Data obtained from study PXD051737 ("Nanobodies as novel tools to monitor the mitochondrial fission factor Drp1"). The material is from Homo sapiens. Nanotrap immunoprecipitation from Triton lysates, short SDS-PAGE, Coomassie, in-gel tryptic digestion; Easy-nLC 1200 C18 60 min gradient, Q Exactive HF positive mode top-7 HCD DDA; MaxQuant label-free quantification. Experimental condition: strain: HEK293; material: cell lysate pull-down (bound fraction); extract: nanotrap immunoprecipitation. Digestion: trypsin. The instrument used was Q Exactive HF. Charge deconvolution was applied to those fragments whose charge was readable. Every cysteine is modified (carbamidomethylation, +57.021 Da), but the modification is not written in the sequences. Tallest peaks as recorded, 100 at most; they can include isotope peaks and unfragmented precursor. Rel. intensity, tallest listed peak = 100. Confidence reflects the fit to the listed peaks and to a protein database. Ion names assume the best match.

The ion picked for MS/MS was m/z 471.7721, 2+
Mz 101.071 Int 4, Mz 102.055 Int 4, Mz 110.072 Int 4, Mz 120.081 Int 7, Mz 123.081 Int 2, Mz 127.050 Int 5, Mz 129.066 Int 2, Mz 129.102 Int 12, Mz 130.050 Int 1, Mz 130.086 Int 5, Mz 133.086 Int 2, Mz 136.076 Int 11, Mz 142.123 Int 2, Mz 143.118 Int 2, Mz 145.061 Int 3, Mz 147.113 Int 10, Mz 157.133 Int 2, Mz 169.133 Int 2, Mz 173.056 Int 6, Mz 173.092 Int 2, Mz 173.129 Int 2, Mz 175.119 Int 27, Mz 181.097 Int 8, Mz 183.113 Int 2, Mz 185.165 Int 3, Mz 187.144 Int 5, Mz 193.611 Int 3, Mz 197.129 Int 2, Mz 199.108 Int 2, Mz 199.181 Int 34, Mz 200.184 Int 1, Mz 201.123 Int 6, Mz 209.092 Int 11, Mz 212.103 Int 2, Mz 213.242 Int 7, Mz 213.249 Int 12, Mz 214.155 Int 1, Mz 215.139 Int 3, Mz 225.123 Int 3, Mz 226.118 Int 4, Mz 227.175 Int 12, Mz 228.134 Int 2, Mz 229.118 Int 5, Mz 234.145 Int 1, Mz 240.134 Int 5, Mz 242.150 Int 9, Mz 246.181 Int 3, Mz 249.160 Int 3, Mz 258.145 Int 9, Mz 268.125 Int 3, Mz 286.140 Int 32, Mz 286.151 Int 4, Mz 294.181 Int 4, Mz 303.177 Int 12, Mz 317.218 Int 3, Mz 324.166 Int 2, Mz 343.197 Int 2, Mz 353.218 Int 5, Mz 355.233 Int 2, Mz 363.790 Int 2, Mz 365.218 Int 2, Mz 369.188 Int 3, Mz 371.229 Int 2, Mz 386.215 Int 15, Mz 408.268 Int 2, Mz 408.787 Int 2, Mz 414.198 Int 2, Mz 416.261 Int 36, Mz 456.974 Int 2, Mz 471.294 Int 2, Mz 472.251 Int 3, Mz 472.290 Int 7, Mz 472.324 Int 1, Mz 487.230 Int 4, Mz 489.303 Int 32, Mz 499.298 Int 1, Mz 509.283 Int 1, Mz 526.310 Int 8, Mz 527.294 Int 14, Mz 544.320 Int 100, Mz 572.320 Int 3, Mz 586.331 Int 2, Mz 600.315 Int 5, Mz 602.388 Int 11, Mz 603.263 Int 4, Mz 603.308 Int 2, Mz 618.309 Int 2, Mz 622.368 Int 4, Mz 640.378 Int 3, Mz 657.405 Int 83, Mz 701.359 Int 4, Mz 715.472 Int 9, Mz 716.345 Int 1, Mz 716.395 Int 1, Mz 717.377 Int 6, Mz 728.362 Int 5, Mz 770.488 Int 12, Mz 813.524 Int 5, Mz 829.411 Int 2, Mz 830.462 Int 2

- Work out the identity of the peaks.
  175.119 y(1) +R, 303.177 y(2) +Q, 416.261 y(3) +L, 544.320 y(4) +Q, 657.405 y(5) +I, 770.488 y(6) +I, 173.056 b(2) +GD, 286.140 b(3) +I, 286.151 y(2)-17, 526.310 y(4)-18, 527.294 y(4)-17, 145.061 a(2), 258.145 a(3), 199.181 internal II-28, 201.123 internal DI-28, 214.155 internal IQ-28, 227.175 internal II, 229.118 internal DI, 242.150 internal IQ, 355.233 internal IIQ, 101.071 Q immonium, 200.184 internal II-28 isotope

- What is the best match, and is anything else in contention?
    GDIIQLQR - almost certain

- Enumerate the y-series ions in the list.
  y1, y2, y3, y4, y5 and y6.

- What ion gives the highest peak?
  m/z: 544.320 | Ion: y(4) | Description: the last 4 residues (QLQR), charge 1+